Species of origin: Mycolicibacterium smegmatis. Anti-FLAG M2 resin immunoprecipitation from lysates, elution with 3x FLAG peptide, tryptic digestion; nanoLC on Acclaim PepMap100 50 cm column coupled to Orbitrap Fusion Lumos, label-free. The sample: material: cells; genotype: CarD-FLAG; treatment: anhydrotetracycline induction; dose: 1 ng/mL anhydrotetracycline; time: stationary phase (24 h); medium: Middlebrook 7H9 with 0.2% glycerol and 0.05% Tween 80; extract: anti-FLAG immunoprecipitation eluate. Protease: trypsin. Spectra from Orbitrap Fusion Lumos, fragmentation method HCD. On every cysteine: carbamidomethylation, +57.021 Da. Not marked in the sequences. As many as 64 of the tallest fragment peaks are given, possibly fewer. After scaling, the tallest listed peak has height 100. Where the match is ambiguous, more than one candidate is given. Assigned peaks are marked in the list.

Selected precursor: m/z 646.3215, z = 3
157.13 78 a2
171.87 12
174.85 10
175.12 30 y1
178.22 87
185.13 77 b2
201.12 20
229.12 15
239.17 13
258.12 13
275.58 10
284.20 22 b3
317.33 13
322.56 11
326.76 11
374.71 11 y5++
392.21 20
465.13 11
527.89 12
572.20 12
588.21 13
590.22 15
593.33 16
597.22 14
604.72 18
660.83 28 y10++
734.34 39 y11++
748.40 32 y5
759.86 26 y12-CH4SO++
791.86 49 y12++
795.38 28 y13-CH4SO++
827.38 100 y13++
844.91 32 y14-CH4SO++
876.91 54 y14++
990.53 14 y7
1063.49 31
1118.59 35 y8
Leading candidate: ALVADM(+15.99)SDQEIW(+31.99)NLKR
Posterior probability: 85%
Modified residues: oxidation on M6 and dioxidation on W12; Mass error: +3.4 ppm; Intensity explained: 63%; Bond coverage: 9 of 15; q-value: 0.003; Protein: Pyruvate dehydrogenase E1 component (aceE, A0R0B0); Location: 376-391; Organism: Mycolicibacterium smegmatis; Residues whose order the peaks leave open: A1-L2, S7-D8, E10-I11, W12-K15